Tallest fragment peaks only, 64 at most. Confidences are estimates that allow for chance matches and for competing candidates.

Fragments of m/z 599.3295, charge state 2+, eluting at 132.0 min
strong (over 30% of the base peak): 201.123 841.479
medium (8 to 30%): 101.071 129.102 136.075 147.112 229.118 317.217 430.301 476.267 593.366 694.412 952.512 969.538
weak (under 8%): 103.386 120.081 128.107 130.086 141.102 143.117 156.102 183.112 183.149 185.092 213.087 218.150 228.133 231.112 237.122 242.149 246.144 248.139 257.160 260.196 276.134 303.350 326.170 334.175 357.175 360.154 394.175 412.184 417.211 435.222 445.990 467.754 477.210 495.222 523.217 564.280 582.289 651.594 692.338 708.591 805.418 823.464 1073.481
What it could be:
1. DLQFTYLGIK - confident
PTMs: none | Precursor error: +0.3 ppm | Intensity explained: 80% | Cleavages seen: 8 of 9 | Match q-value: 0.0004 | Protein: Ribonucleoside-diphosphate reductase (NAMH_0403, B9L868) | Position in protein: 137-146 | Precursor neutral mass: 1196.644 Da
Annotation: 101.07 -> imm. Q | 120.08 -> imm. F | 129.10 -> y(1)-H2O+ | 130.09 -> y(1)-NH3+ | 136.08 -> imm. Y | 147.11 -> y(1)+ | 201.12 -> a(2)+ | 229.12 -> b(2)+ | 242.15 -> int. LQ | 248.14 -> int. QF-CO | 260.20 -> y(2)+ | 276.13 -> int. QF | 317.22 -> y(3)+ | 334.18 -> int. YLG | 357.18 -> b(3)+ | 394.18 -> int. FTY-H2O | 412.18 -> int. FTY | 430.30 -> y(4)+ | 435.22 -> int. TYLG | 476.27 -> y(8)-H2O++ | 593.37 -> y(5)+ | 694.41 -> y(6)+ | 823.46 -> y(7)-H2O+ | 841.48 -> y(7)+ | 952.51 -> y(8)-NH3+ | 969.54 -> y(8)+

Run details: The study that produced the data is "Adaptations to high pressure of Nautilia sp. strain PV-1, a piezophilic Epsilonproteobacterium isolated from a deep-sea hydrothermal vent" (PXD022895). The sample was prepared from Nautilia sp. PV-1. Conditions of this sample: strain: PV-1; material: cells; genome: NZ_CP026530. Protease for the digest: trypsin. Spectrometer: Q Exactive HF.